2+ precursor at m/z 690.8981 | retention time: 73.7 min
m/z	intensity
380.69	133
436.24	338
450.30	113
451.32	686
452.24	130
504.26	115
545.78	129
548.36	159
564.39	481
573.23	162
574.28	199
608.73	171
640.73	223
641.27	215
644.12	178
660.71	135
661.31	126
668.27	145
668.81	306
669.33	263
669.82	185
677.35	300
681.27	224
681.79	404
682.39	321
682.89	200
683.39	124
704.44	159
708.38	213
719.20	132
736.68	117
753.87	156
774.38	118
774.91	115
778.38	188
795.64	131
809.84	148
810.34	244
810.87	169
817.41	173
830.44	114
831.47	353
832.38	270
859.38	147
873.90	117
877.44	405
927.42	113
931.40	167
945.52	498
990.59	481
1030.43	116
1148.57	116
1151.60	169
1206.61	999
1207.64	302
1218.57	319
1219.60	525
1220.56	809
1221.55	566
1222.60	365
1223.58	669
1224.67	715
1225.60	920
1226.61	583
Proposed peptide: [+304.2071]-MQLTVLTDR
How sure: 0.99
Modified residues: a TMTpro tag on the N-terminus
Formula: C53[13C]7H106N14[15N]2O18S
Calculated monoisotopic mass: 1379.7767 Da
Error: +3.6 ppm
Explained intensity: 27%
Identified fragments:
ion	m/z
y4	504.26
y6	704.44
y7	817.41
y8	945.52
b1	436.24
b2	564.39
b3	677.35
b4	778.38
b5	877.44
b6	990.59
b8	1206.61
p-H2O 2+	681.79
b8 M+1	1207.64

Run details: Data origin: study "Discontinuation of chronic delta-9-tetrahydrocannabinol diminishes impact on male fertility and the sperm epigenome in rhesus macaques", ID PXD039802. The sample was taken from Macaca mulatta. Conditions of this sample: run type: fraction series; material: seminal fluid; mixed conditions: pre-THC, moderate THC, heavy THC and post-discontinuation samples plus pooled reference. Proteolysis: trypsin. The spectra were recorded on Orbitrap Fusion. Fragment tolerance: 0.5 m/z.